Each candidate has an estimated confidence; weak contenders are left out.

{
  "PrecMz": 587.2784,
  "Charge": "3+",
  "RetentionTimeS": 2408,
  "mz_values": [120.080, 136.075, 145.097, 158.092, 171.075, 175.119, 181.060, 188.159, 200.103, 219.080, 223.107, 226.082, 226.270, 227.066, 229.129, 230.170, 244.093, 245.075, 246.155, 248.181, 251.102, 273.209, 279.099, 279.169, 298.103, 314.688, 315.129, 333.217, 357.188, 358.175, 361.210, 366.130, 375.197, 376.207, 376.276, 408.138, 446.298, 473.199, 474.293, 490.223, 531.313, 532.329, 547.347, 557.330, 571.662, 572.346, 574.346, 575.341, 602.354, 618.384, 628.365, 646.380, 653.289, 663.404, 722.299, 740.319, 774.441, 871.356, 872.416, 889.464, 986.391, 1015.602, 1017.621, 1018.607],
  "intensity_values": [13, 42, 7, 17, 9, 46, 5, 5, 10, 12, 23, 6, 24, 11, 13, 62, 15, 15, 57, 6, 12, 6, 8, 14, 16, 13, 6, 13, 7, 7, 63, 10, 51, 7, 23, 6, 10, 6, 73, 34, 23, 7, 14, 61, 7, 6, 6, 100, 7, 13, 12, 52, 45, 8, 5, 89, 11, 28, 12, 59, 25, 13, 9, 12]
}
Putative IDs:
1. [TMT6plex]-MLTAQDMSYDEAR 99%
Modifications: a TMT 6/10/11-plex tag on the N-terminus | Elemental formula: C70[13C]4H119N18[15N]O26S2 | Theoretical neutral mass: 1758.8120 Da | Mass error: +0.8 ppm | Share of listed intensity explained: 81% | Bonds covered: 12 of 12 | Source protein: Spectrin beta chain, non-erythrocytic 1 (SPTBN1, Q01082) | Residues: 1295-1307 | Stretches of unproven order: none
Assigned peaks: 136.08 (Y immonium), 158.09 (y1-NH3), 175.12 (y1), 200.10 (internal AQ), 219.08 (internal MS), 223.11 (internal SY-CO), 227.07 (internal DE-H2O), 229.13 (y2-NH3), 230.17 (tag ion), 244.09 (internal QD), 245.08 (internal DE), 246.16 (y2), 251.10 (internal SY), 279.10 (internal YD), 315.13 (internal AQD), 333.22 (a1), 357.19 (y3-H2O), 358.18 (y3-NH3), 361.21 (b1), 366.13 (internal SYD), 375.20 (y3), 408.14 (internal YDE), 446.30 (a2), 473.20 (y4-NH3), 474.29 (b2), 490.22 (y4), 547.35 (a3), 557.33 (b3-H2O), 575.34 (b3), 618.38 (a4), 628.37 (b4-H2O), 646.38 (b4), 653.29 (y5), 740.32 (y6), 774.44 (b5), 871.36 (y7), 889.46 (b6), 986.39 (y8)

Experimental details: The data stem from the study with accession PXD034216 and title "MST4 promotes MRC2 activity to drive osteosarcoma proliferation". Species of origin: Homo sapiens. Experimental condition: strain: SaOS-2; material: osteosarcoma cells; tmt mix: MST4 overexpression and empty vector control, three replicates each. For digestion, trypsin was used. The spectra come from Orbitrap Fusion, and fragmentation was by HCD.